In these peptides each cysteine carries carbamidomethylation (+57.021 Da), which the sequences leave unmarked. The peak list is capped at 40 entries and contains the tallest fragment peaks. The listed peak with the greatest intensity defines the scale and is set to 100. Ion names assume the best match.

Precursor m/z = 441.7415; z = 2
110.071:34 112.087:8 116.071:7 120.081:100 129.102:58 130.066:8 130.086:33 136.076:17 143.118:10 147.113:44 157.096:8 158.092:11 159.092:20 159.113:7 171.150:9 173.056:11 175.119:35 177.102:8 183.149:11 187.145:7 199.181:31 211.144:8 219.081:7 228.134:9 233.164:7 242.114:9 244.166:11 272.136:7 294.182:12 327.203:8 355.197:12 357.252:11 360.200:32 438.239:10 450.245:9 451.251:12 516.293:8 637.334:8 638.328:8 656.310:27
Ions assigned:
m/z 147.113: y(1)
m/z 294.182: y(2)
m/z 438.239: y(4)
m/z 656.310: y(6)
m/z 129.102: y(1)-H2O
m/z 130.086: y(1)-NH3
m/z 199.181: a(2)
m/z 120.081: immonium F
Peptide call: LLSMGSFK
Confidence in the match: 0.99
Calculated monoisotopic mass: 881.4681 Da
Error: +0.4 ppm
Share of listed intensity explained: 45%
Protein match: Calcium voltage-gated channel auxiliary subunit alpha2delta 3 (CACNA2D3, G1T3K7)
Species: Oryctolagus cuniculus
Neutral mass: 881.468 Da
Stretches of unproven order: S3-M4, G5-S6

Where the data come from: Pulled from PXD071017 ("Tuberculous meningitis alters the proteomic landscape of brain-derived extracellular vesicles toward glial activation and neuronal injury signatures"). This sample is of Oryctolagus cuniculus origin. Recorded for this sample: material: brain-derived extracellular vesicles. Digested with trypsin. Instrument: Orbitrap Exploris 240.